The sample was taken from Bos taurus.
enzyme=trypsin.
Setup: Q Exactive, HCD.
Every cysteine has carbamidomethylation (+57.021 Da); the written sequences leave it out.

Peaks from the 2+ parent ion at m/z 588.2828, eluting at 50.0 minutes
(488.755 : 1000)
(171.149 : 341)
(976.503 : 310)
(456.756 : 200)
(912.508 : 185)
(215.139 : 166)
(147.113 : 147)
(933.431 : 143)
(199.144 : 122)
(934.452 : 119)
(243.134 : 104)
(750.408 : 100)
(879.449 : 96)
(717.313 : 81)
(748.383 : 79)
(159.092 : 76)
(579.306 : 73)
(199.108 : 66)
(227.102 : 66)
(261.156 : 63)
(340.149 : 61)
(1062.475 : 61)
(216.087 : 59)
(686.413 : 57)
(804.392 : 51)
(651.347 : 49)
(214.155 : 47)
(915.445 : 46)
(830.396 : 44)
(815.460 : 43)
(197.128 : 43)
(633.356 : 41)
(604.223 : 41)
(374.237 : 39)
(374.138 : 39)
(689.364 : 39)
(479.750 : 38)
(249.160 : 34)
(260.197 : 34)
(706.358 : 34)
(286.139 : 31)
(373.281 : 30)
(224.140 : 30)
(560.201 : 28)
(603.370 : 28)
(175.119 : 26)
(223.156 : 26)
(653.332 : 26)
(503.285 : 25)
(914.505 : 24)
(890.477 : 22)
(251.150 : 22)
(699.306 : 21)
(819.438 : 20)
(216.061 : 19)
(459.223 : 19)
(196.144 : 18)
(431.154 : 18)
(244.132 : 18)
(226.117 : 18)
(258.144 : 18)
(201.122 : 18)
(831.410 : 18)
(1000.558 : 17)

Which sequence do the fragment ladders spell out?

Precursor m/z = 588.2828, charge = 2+, neutral mass = 1174.551 Da.

Reading from the C-terminal end, the y series starts at water plus a proton (19.018):
y1 147.113: +128.095 = K
y2 261.156: +114.043 = N
y3 374.237: +113.081 = L/I
y4 503.285: +129.048 = E
y5 689.364: +186.079 = W
y6 804.392: +115.028 = D
y7 933.431: +129.039 = E
y8 1062.475: +129.044 = E
Gap from the last y ion to MH+: 113.08 = L/I

The sequence assigned to this spectrum is LEEDWEINK, and its computed mass is 1174.551 Da. Note that the steps do not separate L from I.

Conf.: 99%
Interpreted peaks:
m/z 147.113: y1
m/z 159.092: imm. W
m/z 215.139: a2
m/z 243.134: b2
m/z 244.132: y2-NH3
m/z 261.156: y2
m/z 374.237: y3
m/z 503.285: y4
m/z 689.364: y5
m/z 804.392: y6
m/z 933.431: y7
m/z 1062.475: y8
Probable co-eluting peptide: VVPEM[+15.9949]TELLK (2+, m/z 587.82): b2 199.144, y2 260.197, y3 373.281, y5 603.370, y6 750.408, y7 879.449, b8 915.445, y8 976.503